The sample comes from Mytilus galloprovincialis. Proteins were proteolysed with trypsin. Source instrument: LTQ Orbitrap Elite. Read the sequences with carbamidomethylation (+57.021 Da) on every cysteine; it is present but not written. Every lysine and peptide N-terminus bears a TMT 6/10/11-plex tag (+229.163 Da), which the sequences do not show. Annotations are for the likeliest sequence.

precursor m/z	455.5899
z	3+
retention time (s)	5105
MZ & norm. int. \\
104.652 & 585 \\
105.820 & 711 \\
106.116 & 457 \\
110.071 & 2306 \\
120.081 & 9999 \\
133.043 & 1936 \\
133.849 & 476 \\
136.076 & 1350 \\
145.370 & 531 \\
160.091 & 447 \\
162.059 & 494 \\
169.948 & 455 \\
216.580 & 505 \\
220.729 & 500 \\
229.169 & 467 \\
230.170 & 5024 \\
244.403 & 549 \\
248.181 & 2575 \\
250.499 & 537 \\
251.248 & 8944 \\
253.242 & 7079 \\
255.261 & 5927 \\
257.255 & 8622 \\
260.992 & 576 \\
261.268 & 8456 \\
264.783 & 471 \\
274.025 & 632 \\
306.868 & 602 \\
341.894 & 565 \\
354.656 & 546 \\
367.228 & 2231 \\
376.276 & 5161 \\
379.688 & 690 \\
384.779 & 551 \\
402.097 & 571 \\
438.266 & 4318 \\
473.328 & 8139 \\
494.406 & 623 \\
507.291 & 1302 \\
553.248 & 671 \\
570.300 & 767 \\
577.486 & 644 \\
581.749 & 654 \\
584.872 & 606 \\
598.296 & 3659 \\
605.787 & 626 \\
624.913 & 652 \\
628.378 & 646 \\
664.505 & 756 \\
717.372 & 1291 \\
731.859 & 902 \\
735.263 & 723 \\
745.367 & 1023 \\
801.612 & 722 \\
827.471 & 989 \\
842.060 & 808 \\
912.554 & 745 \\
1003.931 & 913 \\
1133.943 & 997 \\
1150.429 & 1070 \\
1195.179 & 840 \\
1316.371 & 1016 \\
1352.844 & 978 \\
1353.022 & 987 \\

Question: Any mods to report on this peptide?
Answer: No, nothing to report.

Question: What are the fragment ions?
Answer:
376.276 → y1 +K
473.328 → y2 +P
367.228 → b1 +H
438.266 → b2 +A
598.296 → b3 +C
745.367 → b4 +F
570.300 → a3
717.372 → a4
110.071 → immonium H
120.081 → immonium F
133.043 → immonium C(cam)
230.170 → cleaved tag

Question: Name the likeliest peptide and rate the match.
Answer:
* HACFFPK (confidence 98%)

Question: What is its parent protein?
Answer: Tyrosine-protein kinase (MGAL_10B061518, A0A8B6GTZ4), residues 115 to 121.

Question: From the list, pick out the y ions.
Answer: y1 and y2.

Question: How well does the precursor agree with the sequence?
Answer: Theoretical m/z = 455.5898, thus error = +0.2 ppm.